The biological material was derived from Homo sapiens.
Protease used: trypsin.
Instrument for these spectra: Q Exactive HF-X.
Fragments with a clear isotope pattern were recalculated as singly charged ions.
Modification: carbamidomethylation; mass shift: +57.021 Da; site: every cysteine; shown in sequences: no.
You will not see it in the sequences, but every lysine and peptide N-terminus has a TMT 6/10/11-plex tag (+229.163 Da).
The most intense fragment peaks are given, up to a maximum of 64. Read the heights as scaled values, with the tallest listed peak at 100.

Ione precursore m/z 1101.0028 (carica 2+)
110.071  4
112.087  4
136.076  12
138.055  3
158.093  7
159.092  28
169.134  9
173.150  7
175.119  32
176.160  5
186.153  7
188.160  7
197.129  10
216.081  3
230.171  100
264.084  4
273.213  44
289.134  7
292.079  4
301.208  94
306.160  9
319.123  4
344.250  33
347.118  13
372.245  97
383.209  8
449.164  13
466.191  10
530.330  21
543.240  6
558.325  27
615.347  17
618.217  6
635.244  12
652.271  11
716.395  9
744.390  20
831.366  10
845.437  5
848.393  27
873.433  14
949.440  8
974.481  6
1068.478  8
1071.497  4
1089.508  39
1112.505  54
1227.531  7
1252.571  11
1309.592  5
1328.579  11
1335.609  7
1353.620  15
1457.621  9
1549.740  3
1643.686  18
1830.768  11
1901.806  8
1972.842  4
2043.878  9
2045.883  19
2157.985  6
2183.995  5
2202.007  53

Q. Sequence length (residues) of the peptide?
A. The peptide is 16 residues long.

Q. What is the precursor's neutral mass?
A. Neutral mass: 2199.991 Da; formula: (m/z − 1.00728) × 2.

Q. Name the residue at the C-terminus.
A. Residue: arginine (R).

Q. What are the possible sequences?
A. AAWGEETDYTPVWCMR
Confidence: very high, 99%

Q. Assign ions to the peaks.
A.
intact tag: 230.171
b2: 372.245
b1: 301.208
y8: 1112.505
a1: 273.213
b8: 1089.508
a2: 344.250
y1: 175.119
immonium W: 159.092
y6: 848.393
b3: 558.325
a3: 530.330
b5: 744.390
y13: 1643.686
b4: 615.347
b10: 1353.620
b6: 873.433
internal WC: 347.118
y3-NH3: 449.164
immonium Y: 136.076
y4-NH3: 635.244
y10: 1328.579
y4: 652.271
b9: 1252.571
y6-NH3: 831.366
internal PV: 197.129
y3: 466.191
internal PV-CO: 169.134
a5: 716.395
y2: 306.160
y11: 1457.621
y7: 949.440
internal PVW: 383.209
y2-NH3: 289.134
y1-NH3: 158.093
y9: 1227.531
b10-H2O: 1335.609
b7: 974.481
internal PVWC: 543.240
a6: 845.437
internal WC-CO: 319.123
immonium R-NH3: 112.087
internal CM-CO: 264.084
internal CM: 292.079
b8-H2O: 1071.497
b12: 1549.740